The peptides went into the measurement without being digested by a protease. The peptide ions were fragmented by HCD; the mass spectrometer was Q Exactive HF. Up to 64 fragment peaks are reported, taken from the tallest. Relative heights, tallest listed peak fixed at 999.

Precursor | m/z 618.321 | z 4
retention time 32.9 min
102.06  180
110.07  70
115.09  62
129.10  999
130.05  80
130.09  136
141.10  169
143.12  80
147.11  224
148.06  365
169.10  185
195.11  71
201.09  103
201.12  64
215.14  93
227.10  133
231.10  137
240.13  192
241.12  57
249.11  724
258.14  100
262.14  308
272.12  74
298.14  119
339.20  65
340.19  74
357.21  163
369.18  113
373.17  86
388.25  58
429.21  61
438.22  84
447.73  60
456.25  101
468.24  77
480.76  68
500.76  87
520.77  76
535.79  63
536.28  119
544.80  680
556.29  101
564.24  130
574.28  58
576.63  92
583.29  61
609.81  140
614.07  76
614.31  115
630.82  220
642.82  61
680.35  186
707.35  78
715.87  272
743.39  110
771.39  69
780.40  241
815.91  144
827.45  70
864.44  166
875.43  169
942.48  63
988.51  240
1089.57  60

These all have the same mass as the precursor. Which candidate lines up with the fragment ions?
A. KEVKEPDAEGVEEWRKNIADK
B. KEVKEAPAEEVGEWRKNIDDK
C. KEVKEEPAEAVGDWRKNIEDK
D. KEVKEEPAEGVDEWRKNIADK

C

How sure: very high
Assigned peaks: imm(E) (102.06), y1-H2O (129.10), y1-NH3 (130.09), PA-CO internal (141.10), y1 (147.11), PA internal (169.10), AE internal (201.09), EP internal (227.10), b2-H2O (240.13), b2-NH3 (241.12), b2 (258.14), y2 (262.14), AEA internal (272.12), EPA internal (298.14), b3-H2O (339.20), b3-NH3 (340.19), b3 (357.21), PAEA internal (369.18), y3-H2O (373.17), b8-NH3²⁺ (447.73), b8²⁺ (456.25), PAEAV internal (468.24), b9²⁺ (520.77), y8-H2O²⁺ (535.79), y8-NH3²⁺ (536.28), y8²⁺ (544.80), b10²⁺ (556.29), y15³⁺ (576.63), p-NH3⁴⁺ (614.07), y10²⁺ (630.82), y11²⁺ (680.35), y12²⁺ (715.87), b6 (743.39), y13-H2O²⁺ (771.39), y13²⁺ (780.40), y14²⁺ (815.91), y15²⁺ (864.44)